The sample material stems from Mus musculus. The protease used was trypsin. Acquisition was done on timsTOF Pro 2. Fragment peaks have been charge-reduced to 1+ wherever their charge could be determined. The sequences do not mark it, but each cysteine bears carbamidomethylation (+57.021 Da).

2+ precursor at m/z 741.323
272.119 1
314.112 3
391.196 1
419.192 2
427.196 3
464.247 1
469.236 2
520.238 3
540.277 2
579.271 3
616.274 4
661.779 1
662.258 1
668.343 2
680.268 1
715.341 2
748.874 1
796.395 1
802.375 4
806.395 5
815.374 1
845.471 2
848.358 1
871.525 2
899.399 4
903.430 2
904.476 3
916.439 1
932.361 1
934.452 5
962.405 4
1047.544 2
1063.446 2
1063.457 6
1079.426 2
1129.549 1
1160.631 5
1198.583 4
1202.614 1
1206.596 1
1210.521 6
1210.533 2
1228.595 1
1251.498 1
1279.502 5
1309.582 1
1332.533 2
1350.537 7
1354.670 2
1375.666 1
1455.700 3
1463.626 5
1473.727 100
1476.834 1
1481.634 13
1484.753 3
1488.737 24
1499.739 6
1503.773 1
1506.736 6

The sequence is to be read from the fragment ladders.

The 2+ precursor at m/z 741.323 corresponds to a neutral mass of 1480.631 Da.

y-ion ladder, read starting at the C-terminus, from H2O plus a proton (19.018):
y? 469.236: +450.218 = unidentified residues
y? 616.274: +147.038 = M(+15.99)
y? 715.341: +99.067 = V
y? 802.375: +87.034 = S
y? 962.405: +160.030 = C(+57.02)
y? 1063.457: +101.052 = T
y? 1210.521: +147.064 = F
y? 1309.582: +99.061 = V
Difference between MH+ and the last y ion: 172.06 = a mass that would fit D + G

From the N-terminus, the b series, with one proton (1.007) as its origin:
b? 272.119: +271.112 = a mass that would fit D + R
b? 419.192: +147.073 = F
b? 520.238: +101.046 = T
b? 680.268: +160.030 = C(+57.02)
b? 1279.502: +599.234 = unidentified residues
b? 1350.537: +71.035 = A
Going from the last b ion to the whole peptide (MH+ minus water): 113.09 = L/I

b 1279.502 plus y 469.236 differs from the neutral mass plus two protons by 266.09 = a mass that would fit E + H

So far the sequence reads {172.06}VFTCSVM[Oxidation]{266.09}AL, with masses in place of the unread parts. L = Leu or Ile.

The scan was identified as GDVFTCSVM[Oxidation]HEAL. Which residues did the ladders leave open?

172.06: GD, 172.048 by calculation
266.09: HE, 266.102 by calculation
Whole peptide: calculated 1480.633 Da, measured 1480.631.

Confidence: 99%
Peak labels:
469.236  y(4)
616.274  y(5) +M[Oxidation]
715.341  y(6) +V
802.375  y(7) +S
962.405  y(8) +C
1063.457  y(9) +T
1210.521  y(10) +F
1309.582  y(11) +V
272.119  b(3) +GDV
419.192  b(4) +F
520.238  b(5) +T
680.268  b(6) +C
1279.502  b(11)
1350.537  b(12) +A
662.258  b(6)-H2O
848.358  b(8)-H2O
1332.533  b(12)-H2O
391.196  a(4)
1481.634  parent